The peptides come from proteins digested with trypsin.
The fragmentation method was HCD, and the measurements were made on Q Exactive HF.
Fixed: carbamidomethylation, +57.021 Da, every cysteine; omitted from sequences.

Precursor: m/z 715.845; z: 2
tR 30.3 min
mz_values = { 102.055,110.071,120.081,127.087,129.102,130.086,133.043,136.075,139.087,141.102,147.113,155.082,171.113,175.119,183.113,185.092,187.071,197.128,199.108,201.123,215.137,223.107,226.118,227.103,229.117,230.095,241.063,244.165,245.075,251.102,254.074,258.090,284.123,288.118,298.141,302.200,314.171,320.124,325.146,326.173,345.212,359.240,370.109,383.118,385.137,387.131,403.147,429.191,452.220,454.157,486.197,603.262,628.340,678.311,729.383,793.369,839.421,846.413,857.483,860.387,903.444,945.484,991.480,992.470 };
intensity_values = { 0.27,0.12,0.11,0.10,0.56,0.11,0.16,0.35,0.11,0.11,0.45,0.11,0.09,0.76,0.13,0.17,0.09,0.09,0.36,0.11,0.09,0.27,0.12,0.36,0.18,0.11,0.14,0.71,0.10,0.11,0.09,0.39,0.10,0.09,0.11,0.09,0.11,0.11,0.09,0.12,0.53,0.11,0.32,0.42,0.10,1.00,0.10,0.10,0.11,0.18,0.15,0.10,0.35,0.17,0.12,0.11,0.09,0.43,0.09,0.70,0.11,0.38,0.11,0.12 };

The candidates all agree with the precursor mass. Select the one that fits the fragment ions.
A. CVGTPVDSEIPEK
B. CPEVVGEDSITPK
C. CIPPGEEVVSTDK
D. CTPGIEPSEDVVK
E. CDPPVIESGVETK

Option B: CPEVVGEDSITPK. Matched ions (b and y): 1 for A, 8 for B, 1 for C, 1 for D and 1 for E.

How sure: 99%
Assigned peaks:
147.113,y1
244.165,y2
345.212,y3
846.413,y8
945.484,y9
258.090,b2
387.131,b3
486.197,b4
129.102,y1-H2O
130.086,y1-NH3
133.043,a1
230.095,a2
102.055,immonium E